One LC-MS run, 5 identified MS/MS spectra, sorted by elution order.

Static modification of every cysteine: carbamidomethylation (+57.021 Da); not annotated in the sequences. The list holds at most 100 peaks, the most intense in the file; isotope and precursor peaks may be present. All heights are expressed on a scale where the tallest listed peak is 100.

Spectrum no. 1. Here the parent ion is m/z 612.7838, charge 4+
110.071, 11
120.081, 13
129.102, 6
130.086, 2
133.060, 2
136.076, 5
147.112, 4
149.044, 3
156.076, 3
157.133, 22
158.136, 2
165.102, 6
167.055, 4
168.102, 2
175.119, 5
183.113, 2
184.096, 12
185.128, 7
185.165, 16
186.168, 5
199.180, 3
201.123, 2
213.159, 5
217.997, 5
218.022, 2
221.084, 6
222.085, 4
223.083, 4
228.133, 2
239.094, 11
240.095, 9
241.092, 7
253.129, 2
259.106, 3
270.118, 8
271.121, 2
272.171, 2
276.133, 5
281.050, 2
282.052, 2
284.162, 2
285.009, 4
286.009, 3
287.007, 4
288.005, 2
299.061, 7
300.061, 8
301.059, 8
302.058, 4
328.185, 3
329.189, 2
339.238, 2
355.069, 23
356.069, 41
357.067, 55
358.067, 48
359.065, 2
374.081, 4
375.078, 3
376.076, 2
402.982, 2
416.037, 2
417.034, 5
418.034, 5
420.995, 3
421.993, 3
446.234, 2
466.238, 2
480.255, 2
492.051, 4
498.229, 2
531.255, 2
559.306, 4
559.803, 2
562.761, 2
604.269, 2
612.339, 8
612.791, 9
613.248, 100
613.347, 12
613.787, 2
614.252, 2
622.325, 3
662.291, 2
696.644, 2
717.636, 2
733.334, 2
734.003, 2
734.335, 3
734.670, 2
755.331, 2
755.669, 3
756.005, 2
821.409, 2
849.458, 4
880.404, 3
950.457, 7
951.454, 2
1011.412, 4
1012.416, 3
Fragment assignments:
y1 +R	175.119
y4 +FAS	480.255
y7 +GK[Succinyl]D	880.404
y17(3+)	717.636
y18(3+) +L	755.331
b2 +AL	185.128
a2	157.133
H immonium	110.071
F immonium	120.081
Y immonium	136.076
a2+i	158.136
y18(3+)+i	755.669
y18(3+)+2i	756.005
Peptide: ALLNNSHYYHM[Oxidation]AHGK[Succinyl]DFASR
Reliability: good

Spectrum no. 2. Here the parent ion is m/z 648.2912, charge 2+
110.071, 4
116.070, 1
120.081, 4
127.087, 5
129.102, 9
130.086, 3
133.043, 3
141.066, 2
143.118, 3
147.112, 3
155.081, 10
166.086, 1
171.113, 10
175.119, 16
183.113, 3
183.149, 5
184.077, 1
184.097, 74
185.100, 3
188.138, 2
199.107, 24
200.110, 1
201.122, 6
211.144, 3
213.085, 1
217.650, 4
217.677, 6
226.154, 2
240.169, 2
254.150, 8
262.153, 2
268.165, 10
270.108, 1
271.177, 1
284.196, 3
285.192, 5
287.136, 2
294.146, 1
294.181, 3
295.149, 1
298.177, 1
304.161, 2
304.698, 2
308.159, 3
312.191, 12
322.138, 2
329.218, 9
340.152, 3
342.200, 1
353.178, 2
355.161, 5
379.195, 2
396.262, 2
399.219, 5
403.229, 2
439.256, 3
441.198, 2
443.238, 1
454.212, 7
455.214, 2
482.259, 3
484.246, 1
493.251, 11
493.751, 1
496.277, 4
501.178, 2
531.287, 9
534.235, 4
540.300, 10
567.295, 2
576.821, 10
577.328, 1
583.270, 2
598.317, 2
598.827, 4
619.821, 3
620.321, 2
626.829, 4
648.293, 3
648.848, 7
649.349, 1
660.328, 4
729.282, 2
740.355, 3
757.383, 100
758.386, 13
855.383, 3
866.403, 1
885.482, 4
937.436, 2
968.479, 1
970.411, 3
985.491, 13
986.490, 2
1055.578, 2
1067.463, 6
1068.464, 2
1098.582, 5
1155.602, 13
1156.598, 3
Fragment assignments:
y1 +K	147.112
y2 +F	294.181
y3 +C	454.212
y4 +I	567.295
y7 +GCA	855.383
y8 +D	970.411
y9 +P	1067.463
y9(2+)	534.235
b3 +K[Succinyl]PD	441.198
b6 +GCA	729.282
y1-H2O	129.102
y1-NH3	130.086
b2-H2O	308.159
a1	201.122
a2	298.177
parent(2+)	648.293
F immonium	120.081
C(cam) immonium	133.043
y3+i	455.214
y9+i	1068.464
Peptide: K[Succinyl]PDGCAICFK
Reliability: good

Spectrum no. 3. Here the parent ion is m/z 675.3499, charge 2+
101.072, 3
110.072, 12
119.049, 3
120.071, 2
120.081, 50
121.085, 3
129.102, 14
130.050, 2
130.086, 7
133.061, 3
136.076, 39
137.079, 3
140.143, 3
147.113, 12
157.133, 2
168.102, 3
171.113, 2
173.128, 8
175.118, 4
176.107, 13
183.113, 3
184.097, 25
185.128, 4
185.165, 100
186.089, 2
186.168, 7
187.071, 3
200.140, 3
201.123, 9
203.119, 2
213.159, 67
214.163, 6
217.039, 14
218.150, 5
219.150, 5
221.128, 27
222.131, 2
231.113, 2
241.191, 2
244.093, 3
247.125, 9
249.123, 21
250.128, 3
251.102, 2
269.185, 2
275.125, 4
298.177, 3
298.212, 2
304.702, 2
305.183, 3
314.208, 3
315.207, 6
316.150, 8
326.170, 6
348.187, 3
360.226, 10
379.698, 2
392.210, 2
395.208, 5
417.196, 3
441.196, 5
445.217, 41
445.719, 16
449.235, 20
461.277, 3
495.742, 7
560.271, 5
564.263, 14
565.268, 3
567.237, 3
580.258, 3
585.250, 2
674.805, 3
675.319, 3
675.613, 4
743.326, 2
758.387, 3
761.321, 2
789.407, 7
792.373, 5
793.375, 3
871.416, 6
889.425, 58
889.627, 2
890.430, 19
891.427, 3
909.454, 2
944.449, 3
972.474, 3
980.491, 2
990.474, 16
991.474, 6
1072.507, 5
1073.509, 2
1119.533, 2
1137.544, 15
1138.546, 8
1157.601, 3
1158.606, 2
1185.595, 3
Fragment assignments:
y1 +K	147.113
y2 +A	218.150
y3 +S	305.183
y4 +S	392.210
y5 +G	449.235
y6 +D	564.263
y7 +K[Succinyl]	792.373
y8 +P	889.425
y8(2+)	445.217
y9 +T	990.474
y9(2+)	495.742
y10 +F	1137.544
b2 +LV	213.159
b3 +F	360.226
b4 +T	461.277
y1-H2O	129.102
y1-NH3	130.086
y2-H2O	200.140
y2-NH3	201.123
y8-H2O	871.416
y10-H2O	1119.533
y10-H2O(2+)	560.271
a2	185.165
FT-CO internal	221.128
FT-H2O internal	231.113
FT internal	249.123
PK[Succinyl]-CO internal	298.177
PK[Succinyl] internal	326.170
PK[Succinyl]D internal	441.196
PK[Succinyl]DGS internal	585.250
F immonium	120.081
F immonium+i	121.085
a2+i	186.168
b2+i	214.163
FT-CO internal+i	222.131
FT internal+i	250.128
y8(2+)+i	445.719
y6+i	565.268
y7+i	793.375
y8+i	890.430
y8+2i	891.427
y9+i	991.474
y10+i	1138.546
Peptide: LVFTPK[Succinyl]DGSSAK
Reliability: firm

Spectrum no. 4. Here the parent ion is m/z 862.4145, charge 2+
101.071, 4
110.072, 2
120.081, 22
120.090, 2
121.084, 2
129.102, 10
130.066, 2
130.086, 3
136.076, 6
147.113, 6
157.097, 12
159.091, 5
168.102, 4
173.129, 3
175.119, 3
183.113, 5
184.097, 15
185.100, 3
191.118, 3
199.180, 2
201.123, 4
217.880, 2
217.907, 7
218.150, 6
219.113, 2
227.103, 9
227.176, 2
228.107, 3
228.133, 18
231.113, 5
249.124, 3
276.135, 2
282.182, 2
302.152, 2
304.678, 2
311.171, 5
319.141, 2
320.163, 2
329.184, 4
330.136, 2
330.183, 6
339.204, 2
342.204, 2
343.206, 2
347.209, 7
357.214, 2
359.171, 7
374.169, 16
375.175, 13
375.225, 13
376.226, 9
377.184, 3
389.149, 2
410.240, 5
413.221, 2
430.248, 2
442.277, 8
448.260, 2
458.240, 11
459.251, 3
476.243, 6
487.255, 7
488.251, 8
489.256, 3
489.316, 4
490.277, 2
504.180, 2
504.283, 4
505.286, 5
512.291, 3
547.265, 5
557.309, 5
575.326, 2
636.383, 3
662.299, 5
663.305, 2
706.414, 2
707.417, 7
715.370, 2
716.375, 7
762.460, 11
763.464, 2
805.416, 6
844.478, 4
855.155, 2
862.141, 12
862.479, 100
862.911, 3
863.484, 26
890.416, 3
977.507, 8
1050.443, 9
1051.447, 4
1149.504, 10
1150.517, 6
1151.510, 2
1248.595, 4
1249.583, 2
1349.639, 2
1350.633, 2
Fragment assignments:
y1 +K	147.113
y2 +A	218.150
y5 +AEE	547.265
y6 +D	662.299
y7 +K[Succinyl]	890.416
y8 +C	1050.443
y9 +V	1149.504
y11 +TV	1349.639
b2 +VG	157.097
b3 +A	228.133
b5 +FT	476.243
b6 +V	575.326
b11	1248.595
y1-NH3	130.086
y2-NH3	201.123
y3-H2O	329.184
b5-H2O	458.240
b6-H2O	557.309
a2	129.102
GAF internal	276.135
AFT-H2O internal	302.152
AFT internal	320.163
GAFT internal	377.184
F immonium	120.081
F immonium+i	121.084
y6+i	663.305
y8+i	1051.447
y9+i	1150.517
y9+2i	1151.510
y11+i	1350.633
Peptide: VGAFTVVCK[Succinyl]DAEEAK
Reliability: firm

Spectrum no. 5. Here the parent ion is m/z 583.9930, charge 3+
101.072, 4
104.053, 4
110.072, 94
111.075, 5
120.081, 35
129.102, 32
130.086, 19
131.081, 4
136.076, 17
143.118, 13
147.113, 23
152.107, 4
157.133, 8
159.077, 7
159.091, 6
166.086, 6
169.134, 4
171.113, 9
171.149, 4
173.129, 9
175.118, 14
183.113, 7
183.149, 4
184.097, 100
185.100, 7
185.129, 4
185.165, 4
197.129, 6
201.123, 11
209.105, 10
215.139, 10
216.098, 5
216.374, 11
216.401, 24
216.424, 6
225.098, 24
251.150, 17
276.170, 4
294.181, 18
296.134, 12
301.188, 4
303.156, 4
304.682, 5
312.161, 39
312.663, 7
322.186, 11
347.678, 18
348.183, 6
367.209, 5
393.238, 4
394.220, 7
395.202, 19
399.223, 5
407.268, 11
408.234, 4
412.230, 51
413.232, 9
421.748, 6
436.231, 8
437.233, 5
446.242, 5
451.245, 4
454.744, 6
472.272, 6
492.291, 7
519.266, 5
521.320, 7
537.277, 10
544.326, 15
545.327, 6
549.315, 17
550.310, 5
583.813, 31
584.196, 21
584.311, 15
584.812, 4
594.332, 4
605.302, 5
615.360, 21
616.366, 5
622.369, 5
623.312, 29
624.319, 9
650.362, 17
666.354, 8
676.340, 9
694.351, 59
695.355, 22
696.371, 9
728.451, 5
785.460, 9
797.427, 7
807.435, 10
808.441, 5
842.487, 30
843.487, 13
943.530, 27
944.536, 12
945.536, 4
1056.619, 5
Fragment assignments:
y1 +K	147.113
y2 +F	294.181
y3 +L	407.268
y4 +H	544.326
y5 +A	615.360
y6 +I	728.451
y7 +G	785.460
y7(2+)	393.238
y8 +G	842.487
y8(2+)	421.748
y9 +T	943.530
y9(2+)	472.272
y10 +L	1056.619
b2 +HS	225.098
b3 +A	296.134
b4 +V	395.202
b5 +K[Succinyl]	623.312
b5(2+)	312.161
b6 +A	694.351
b6(2+)	347.678
b7 +L	807.435
b8(2+) +T	454.744
y1-H2O	129.102
y1-NH3	130.086
y2-H2O	276.170
b5-H2O	605.302
b5-H2O(2+)	303.156
b6-H2O	676.340
a4	367.209
a6	666.354
SA-CO internal	131.081
AV-CO internal	143.118
AL-CO internal	157.133
SA internal	159.077
AV internal	171.113
AL internal	185.129
LT-H2O internal	197.129
AH internal	209.105
LT internal	215.139
TGG internal	216.098
HL internal	251.150
IAH internal	322.186
AVK[Succinyl] internal	399.223
H immonium	110.072
F immonium	120.081
H immonium+i	111.075
b5(2+)+i	312.663
b6(2+)+i	348.183
y4+i	545.327
y5+i	616.366
b5+i	624.319
b6+i	695.355
b7+i	808.441
y8+i	843.487
y9+i	944.536
y9+2i	945.536
Peptide: HSAVK[Succinyl]ALTGGIAHLFK
Reliability: firm

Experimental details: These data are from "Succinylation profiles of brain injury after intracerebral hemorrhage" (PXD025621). This sample is of Mus musculus origin. Recorded for this sample: strain: C57BL/6; material: brain tissue; treatment: sham (saline injection); time: 3 days after surgery; extract: succinyllysine-enriched peptides. enzyme=trypsin. Instrument: Q Exactive HF; fragmentation: HCD.